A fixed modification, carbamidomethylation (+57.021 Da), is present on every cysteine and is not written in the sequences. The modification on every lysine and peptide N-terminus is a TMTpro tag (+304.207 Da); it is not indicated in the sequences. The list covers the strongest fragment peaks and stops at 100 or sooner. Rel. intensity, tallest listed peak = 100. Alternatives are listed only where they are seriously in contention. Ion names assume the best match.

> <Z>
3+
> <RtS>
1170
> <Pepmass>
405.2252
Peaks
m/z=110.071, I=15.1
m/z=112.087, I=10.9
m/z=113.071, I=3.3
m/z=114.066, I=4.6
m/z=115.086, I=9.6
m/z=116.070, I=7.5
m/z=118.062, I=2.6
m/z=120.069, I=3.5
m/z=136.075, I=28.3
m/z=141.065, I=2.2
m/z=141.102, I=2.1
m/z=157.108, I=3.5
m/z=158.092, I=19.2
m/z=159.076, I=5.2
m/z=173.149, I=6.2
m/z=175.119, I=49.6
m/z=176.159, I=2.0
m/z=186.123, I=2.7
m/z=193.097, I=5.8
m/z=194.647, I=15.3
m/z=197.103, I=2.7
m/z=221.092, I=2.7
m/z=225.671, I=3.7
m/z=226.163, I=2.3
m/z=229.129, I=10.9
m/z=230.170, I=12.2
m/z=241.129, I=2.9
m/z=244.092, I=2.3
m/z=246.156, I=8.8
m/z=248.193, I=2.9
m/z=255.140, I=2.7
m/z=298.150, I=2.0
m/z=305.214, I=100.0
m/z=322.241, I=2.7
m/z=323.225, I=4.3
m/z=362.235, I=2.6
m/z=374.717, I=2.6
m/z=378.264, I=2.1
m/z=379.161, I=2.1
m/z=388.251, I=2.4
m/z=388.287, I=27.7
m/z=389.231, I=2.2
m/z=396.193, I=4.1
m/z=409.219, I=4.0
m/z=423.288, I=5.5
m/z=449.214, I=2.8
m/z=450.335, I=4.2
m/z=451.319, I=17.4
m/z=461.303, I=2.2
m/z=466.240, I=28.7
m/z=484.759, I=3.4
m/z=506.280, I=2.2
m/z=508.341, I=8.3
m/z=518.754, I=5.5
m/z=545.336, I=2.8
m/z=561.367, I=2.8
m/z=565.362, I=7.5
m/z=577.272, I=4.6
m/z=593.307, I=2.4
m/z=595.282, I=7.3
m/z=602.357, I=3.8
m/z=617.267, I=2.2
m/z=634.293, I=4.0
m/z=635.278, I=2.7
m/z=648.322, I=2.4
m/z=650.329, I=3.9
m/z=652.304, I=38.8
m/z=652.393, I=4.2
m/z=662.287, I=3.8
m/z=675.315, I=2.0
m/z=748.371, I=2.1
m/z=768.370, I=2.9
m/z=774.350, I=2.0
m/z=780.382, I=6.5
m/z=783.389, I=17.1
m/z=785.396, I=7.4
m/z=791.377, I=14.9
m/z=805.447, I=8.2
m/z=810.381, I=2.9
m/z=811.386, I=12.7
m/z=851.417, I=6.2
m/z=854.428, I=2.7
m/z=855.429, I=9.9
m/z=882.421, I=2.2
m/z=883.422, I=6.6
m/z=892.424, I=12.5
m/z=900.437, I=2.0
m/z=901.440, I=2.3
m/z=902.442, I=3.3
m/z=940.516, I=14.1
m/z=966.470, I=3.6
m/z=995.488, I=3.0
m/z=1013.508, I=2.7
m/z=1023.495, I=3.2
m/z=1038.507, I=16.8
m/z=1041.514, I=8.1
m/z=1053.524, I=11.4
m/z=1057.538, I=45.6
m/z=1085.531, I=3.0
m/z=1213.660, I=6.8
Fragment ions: 175.119 -> y1, 246.156 -> y2, 409.219 -> y3, 466.240 -> y4, 595.282 -> y5, 652.304 -> y6, 374.717 -> b4(2+), 805.447 -> b5, 484.759 -> b6(2+), 157.108 -> y1-H2O, 158.092 -> y1-NH3, 229.129 -> y2-NH3, 449.214 -> y4-NH3, 577.272 -> y5-H2O, 634.293 -> y6-H2O, 635.278 -> y6-NH3, 791.377 -> y7-NH3, 396.193 -> y7-NH3(2+), 545.336 -> b2-NH3, 602.357 -> b3-NH3, 378.264 -> a1, 1213.660 -> p, 244.092 -> internal-GEG, 112.087 -> imm(R-NH3), 136.075 -> imm(Y), 305.214 -> intact tag
Interpretation: TRGEGYAR
Confidence: firm
Elemental formula: C45[13C]7H85N15[15N]2O16
Calculated mass: 1212.6536 Da
Error: +0.2 ppm
Matched intensity: 45%
Protein match: Peptidyl-prolyl cis-trans isomerase FKBP4 (Fkbp4, P30416)
Protein's organism: Mus musculus
Precursor neutral mass: 1212.654 Da
Residues the ladder does not order: T1-R2

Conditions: Sample: Mus musculus. The study asks whether the phosphatases Phlpp1 and Phlpp2 regulate endochondral ossification and how their loss changes chondrocyte signaling. Chondrocytes from wild type, Phlpp1-/-, Phlpp2-/- and Phlpp1/2 double knockout mice were profiled by TMTpro-multiplexed total and phospho-proteomics, alongside transcriptomics. Sample details: material: chondrocytes; extract: total protein (unenriched); fraction: 05. The sample was digested using trypsin. The instrument in this experiment was Orbitrap Fusion Lumos.